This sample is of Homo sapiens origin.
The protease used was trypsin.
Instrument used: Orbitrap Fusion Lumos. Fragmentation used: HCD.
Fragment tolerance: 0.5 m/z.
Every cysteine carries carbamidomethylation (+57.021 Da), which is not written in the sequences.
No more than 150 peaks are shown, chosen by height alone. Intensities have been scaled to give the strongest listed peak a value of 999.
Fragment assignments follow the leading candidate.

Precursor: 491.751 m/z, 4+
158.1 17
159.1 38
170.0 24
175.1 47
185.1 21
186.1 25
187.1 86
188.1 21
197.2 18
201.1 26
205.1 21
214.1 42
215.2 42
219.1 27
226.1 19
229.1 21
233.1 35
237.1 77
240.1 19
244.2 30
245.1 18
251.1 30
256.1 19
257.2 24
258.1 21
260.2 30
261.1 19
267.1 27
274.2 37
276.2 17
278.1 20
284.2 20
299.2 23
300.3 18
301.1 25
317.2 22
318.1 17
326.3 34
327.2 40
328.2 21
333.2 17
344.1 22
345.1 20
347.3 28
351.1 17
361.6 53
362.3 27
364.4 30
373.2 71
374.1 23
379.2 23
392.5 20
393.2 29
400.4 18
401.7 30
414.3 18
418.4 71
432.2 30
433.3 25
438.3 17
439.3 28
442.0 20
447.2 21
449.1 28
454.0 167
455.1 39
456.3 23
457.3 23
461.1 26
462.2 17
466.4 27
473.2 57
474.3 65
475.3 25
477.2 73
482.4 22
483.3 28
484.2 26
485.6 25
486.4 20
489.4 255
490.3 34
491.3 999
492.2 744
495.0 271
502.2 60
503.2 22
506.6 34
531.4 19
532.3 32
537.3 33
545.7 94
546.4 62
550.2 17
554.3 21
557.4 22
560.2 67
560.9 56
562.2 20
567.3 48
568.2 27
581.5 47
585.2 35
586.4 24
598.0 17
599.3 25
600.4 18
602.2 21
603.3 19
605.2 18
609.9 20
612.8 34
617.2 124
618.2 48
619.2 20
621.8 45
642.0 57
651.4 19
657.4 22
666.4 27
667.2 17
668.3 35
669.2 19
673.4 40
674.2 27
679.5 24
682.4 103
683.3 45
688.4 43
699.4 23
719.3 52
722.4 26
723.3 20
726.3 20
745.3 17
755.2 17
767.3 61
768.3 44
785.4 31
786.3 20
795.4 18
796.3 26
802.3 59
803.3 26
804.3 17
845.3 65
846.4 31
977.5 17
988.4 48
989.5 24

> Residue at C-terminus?
Lysine, i.e. K.

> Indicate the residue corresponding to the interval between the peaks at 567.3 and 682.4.
gap=115.1; residue=aspartate (D); residue mass=115.0

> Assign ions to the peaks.
276.2 is y2; 432.2 is y3; 673.4 is y5; 802.3 is y6; 988.4 is y8; 495.0 is y8 2+; 560.2 is y9 2+; 642.0 is y10 2+; 699.4 is y11 2+; 226.1 is b2; 454.0 is b4; 567.3 is b5; 682.4 is b6; 845.3 is b7; 455.1 is b4 isotope; 683.3 is b6 isotope; 803.3 is y6 isotope; 846.4 is b7 isotope; 989.5 is y8 isotope

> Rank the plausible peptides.
KPLDIDYMGEEQLREK
Certainty: near certain

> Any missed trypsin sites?
The sequence shows 1: after R14.